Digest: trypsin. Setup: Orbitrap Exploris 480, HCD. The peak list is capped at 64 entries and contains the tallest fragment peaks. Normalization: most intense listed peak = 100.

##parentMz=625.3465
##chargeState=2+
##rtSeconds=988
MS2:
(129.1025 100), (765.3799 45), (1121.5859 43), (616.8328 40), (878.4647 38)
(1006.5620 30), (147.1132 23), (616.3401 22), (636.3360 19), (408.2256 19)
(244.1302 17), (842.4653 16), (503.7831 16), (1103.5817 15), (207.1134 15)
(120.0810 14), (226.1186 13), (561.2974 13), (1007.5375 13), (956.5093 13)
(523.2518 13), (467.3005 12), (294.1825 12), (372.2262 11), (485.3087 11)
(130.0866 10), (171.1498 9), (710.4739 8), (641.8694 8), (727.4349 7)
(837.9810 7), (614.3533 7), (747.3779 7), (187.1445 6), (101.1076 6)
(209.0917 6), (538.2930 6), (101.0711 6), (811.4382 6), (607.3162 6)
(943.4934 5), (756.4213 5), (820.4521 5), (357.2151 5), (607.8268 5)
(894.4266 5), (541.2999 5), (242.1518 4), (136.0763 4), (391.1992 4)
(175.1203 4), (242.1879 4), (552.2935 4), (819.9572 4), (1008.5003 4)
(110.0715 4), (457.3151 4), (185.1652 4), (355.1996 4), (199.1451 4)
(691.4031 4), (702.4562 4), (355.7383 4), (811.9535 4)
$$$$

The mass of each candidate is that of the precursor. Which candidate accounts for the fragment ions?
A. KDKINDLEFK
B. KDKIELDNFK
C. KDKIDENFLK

B

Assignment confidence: 0.99
Peaks accounted for: a1 at 101.1076, Imm-F at 120.0810, y1-H2O at 129.1025, y1-NH3 at 130.0866, y1 at 147.1132, b2-H2O at 226.1186, int. KI at 242.1879, b2 at 244.1302, y2 at 294.1825, b3-NH3 at 355.1996, int. DKI at 357.2151, b3 at 372.2262, y3-NH3 at 391.1992, y3 at 408.2256, a4 at 457.3151, b4-H2O at 467.3005, b4 at 485.3087, y8^2+ at 503.7831, y4 at 523.2518, b9^2+ at 552.2935, y9^2+ at 561.2974, b5 at 614.3533, precursor-H2O^2+ at 616.3401, precursor-NH3^2+ at 616.8328, y5 at 636.3360, b6 at 727.4349, y6 at 765.3799, b7 at 842.4653, y7 at 878.4647, b8 at 956.5093, y8 at 1006.5620, b9 at 1103.5817, y9 at 1121.5859